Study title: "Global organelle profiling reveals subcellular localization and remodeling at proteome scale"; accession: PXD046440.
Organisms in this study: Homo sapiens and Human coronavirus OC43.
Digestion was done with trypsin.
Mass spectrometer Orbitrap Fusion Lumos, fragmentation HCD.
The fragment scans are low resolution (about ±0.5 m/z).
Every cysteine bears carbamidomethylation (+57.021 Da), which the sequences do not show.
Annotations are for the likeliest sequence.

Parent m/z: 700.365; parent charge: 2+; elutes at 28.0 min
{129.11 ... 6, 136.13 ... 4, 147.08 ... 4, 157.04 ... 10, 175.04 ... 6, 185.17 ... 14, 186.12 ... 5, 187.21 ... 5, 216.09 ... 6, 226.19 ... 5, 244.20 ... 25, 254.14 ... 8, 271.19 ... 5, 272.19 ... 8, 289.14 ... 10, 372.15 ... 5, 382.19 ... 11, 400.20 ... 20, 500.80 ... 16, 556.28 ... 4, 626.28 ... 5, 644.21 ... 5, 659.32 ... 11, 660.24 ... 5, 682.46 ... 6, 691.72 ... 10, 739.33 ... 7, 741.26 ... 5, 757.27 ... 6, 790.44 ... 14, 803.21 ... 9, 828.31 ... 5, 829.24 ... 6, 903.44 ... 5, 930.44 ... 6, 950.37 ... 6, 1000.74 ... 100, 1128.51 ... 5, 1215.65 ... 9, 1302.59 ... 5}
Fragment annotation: 1000.74 [y9]; 244.20 [y2 or a3]; 400.20 [b4]; 500.80 [y9^2+]; 185.17 [b2]; 790.44 [y7]; 659.32 [y6]; 382.19 [b4-H2O]; 691.72 [p-H2O^2+]; 157.04 [a2]; 1215.65 [y11]; 254.14 [b3-H2O]; 272.19 [b3]; 129.11 [y1-H2O]; 226.19 [y2-H2O]; 660.24 [y6 iso1]; 1302.59 [y12]; 372.15 [a4]; 903.44 [y8]; 741.26 [b7]; 828.31 [b8]; 147.08 [y1]
Assignment: PSSQPIMSQSLPK (99%)
Formula: C60H102N16O20S
Share of listed intensity explained: 74%
Bonds covered: 9 of 12
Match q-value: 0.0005
From protein: SLIT-ROBO Rho GTPase-activating protein 2 (SRGAP2, O75044)
Position in protein: 875-887
Order not shown by the fragments: Q9-P12